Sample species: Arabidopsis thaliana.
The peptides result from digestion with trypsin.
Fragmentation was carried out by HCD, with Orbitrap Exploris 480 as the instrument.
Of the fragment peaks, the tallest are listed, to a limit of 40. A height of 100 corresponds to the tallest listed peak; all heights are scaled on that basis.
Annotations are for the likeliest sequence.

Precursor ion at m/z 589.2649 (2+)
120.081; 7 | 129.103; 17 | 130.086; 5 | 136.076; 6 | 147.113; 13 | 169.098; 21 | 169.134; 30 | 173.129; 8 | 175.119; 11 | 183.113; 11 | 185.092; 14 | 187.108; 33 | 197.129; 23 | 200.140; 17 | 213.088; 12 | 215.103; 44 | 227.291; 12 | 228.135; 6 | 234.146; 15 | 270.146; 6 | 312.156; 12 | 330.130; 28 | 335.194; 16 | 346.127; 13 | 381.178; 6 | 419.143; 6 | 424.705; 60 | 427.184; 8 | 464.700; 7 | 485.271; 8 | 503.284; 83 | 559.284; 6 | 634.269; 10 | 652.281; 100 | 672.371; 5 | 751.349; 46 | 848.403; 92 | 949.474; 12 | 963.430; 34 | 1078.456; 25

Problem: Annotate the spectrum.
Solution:
147.113: y1
234.146: y2
335.194: y3
503.284: y5
652.281: y6
751.349: y7
848.403: y8
424.705: y8++
963.430: y9
1078.456: y10
215.103: b2
330.130: b3
427.184: b4
129.103: y1-H2O
130.086: y1-NH3
485.271: y5-H2O
634.269: y6-H2O
187.108: a2
169.098: int PA
169.134: int PV-CO
185.092: int DP-CO
197.129: int PV
213.088: int DP
270.146: int PAT
312.156: int DPV
346.127: int PVC(+45.99)
419.143: int C(+45.99)PAT

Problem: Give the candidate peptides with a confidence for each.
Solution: VDDPVC(+45.99)PATSK
Assignment confidence: 0.99

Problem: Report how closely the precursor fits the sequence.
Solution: Calc. m/z 589.2650, error -0.2 ppm.

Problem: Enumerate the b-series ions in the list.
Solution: b2, b3 and b4.